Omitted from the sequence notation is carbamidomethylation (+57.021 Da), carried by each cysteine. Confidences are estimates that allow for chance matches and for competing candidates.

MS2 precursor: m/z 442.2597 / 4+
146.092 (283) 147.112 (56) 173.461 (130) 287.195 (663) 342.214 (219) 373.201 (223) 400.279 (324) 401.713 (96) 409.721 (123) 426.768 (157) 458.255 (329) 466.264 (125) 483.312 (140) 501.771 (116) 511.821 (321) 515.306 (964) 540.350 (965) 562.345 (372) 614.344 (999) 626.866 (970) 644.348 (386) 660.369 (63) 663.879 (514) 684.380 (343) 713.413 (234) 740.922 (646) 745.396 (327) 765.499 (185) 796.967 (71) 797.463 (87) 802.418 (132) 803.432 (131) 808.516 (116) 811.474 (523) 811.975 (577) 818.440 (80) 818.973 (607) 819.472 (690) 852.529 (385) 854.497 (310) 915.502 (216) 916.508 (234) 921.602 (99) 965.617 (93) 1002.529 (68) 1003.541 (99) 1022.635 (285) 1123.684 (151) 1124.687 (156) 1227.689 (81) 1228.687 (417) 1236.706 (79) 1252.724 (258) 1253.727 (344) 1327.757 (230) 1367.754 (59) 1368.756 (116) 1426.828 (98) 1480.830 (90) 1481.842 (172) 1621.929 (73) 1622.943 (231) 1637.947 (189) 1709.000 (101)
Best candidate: QVPVVKPSLGTEDLRK
Probability: 99%
Elemental formula: C78H136N22O24 | Calculated monoisotopic mass: 1765.0098 Da | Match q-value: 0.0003 | From protein: Dystonin (Dst, Q91ZU6) | Residues: 4325-4340
Annotated peaks:
146.092 (283)(c1) 147.112 (56)(y1) 173.461 (130)(unassigned) 287.195 (663)(z2) 342.214 (219)(c3) 373.201 (223)(z6++) 400.279 (324)(z3) 401.713 (96)(z7++) 409.721 (123)(unassigned) 426.768 (157)(c8++) 458.255 (329)(z8++) 466.264 (125)(unassigned) 483.312 (140)(c9++) 501.771 (116)(z9++) 511.821 (321)(c10++) 515.306 (964)(z4) 540.350 (965)(c5) 562.345 (372)(c11++) 614.344 (999)(z11++) 626.866 (970)(c12++) 644.348 (386)(z5) 660.369 (63)(y5) 663.879 (514)(z12++) 684.380 (343)(c13++) 713.413 (234)(z13++) 740.922 (646)(c14++) 745.396 (327)(z6) 765.499 (185)(c7) 796.967 (71)(unassigned) 797.463 (87)(unassigned) 802.418 (132)(z7) 803.432 (131)(unassigned) 808.516 (116)(unassigned) 811.474 (523)(z15++) 811.975 (577)(z15++ isotope) 818.440 (80)(y7) 818.973 (607)(c15++) 819.472 (690)(c15++ isotope) 852.529 (385)(c8) 854.497 (310)(unassigned) 915.502 (216)(z8) 916.508 (234)(z8+H) 921.602 (99)(unassigned) 965.617 (93)(c9) 1002.529 (68)(z9) 1003.541 (99)(z9+H) 1022.635 (285)(c10) 1123.684 (151)(c11) 1124.687 (156)(c11 isotope) 1227.689 (81)(z11) 1228.687 (417)(z11+H) 1236.706 (79)(unassigned) 1252.724 (258)(c12) 1253.727 (344)(c12 isotope) 1327.757 (230)(z12+H) 1367.754 (59)(c13) 1368.756 (116)(unassigned) 1426.828 (98)(z13+H) 1480.830 (90)(c14) 1481.842 (172)(unassigned) 1621.929 (73)(z15) 1622.943 (231)(z15+H) 1637.947 (189)(unassigned) 1709.000 (101)(unassigned)

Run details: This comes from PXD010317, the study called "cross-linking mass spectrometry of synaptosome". Species sampled: Mus musculus. Experimental condition: run type: fraction series; strain: C57BL/6; material: hippocampus; extract: synaptosome fraction; treatment: DSSO cross-linking; fraction: SCX fraction 17. Proteins were proteolysed with trypsin. The spectra come from LTQ Orbitrap Elite, and fragmentation was by ETD.